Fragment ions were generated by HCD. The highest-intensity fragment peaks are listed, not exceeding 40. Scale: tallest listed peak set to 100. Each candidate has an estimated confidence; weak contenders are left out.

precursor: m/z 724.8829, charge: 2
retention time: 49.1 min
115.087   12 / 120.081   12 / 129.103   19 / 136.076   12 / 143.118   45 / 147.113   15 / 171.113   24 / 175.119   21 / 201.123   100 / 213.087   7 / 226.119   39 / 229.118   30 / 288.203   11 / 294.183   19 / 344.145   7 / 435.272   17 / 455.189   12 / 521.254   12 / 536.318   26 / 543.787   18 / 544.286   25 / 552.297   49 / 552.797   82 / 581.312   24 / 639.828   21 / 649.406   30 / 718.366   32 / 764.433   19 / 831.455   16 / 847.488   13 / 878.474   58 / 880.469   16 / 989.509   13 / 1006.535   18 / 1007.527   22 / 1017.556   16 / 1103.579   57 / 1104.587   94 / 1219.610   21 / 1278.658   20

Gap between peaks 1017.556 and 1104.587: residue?
Here the gap is 87.031, a match for serine (S) with its residue mass of 87.032.

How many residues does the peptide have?
The peptide has 14 residues.

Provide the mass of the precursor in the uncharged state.
1447.751 Da, from (m/z − 1.00728) × 2.

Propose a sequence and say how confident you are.
GISSSSVLHGMVFK
Certainty: firm

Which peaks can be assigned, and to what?
201.123: internal IS | 1104.587: y(10) | 552.797: y(10)++ | 143.118: a(2) | 718.366: y(6) | 544.286: y(10)-NH3++ | 581.312: y(5) | 171.113: b(2) | 639.828: y(12)++ | 1278.658: y(12) | 294.183: y(2) | 129.103: y(1)-H2O | 543.787: y(10)-H2O++ | 831.455: y(7) | 1017.556: y(9) | 147.113: y(1) | 120.081: Imm-F

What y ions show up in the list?
y1, y2, y5, y6, y7, y9, y10 and y12.

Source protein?
T-complex protein 1 subunit theta (CCT8, P50990), residues 211 to 224.

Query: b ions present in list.
b2.